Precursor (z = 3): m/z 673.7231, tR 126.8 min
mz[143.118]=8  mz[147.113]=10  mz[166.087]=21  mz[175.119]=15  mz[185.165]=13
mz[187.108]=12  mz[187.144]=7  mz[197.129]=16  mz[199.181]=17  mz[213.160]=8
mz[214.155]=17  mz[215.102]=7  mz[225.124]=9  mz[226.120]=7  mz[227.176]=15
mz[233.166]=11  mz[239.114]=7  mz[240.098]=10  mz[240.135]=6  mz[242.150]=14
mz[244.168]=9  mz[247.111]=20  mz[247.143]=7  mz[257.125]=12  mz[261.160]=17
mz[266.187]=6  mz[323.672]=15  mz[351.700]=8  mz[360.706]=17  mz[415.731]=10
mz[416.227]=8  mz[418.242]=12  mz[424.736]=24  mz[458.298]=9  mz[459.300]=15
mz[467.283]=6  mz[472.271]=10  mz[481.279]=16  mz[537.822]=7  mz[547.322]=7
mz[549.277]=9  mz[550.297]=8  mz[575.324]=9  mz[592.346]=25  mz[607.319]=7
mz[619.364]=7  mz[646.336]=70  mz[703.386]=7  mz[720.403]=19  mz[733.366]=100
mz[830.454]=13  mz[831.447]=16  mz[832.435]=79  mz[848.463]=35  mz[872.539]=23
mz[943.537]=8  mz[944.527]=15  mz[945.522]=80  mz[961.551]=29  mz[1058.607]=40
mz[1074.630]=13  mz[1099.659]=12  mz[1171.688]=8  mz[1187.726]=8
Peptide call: QLGPPVQQIILVSPMGVSR
Assignment confidence: 0.99
Backbone bonds with an ion: 12 of 18
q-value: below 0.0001
Species: Mus musculus
Measured neutral mass: 2018.147 Da
Order taken from the database: Q1-L2, G3-V6, G16-S18
Fragment annotation:
- 175.119: y1
- 185.165: internal LV-CO
- 187.108: internal VS
- 197.129: internal PV
- 199.181: internal II-CO
- 213.160: internal LV
- 214.155: a2
- 225.124: b2-NH3
- 227.176: internal II
- 242.150: b2
- 257.125: internal QQ
- 323.672: y6(2+)
- 418.242: y4
- 549.277: y5
- 550.297: internal PPVQQ
- 575.324: b6-NH3
- 592.346: b6
- 646.336: y6
- 703.386: b7-NH3
- 720.403: b7
- 733.366: y7
- 830.454: b8-H2O
- 831.447: b8-NH3
- 832.435: y8
- 848.463: b8
- 943.537: b9-H2O
- 944.527: b9-NH3
- 945.522: y9
- 961.551: b9
- 1058.607: y10
- 1074.630: b10
- 1171.688: y11
- 1187.726: b11

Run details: Organism: Mus musculus. The digestion used trypsin. Setup: Q Exactive Plus, HCD.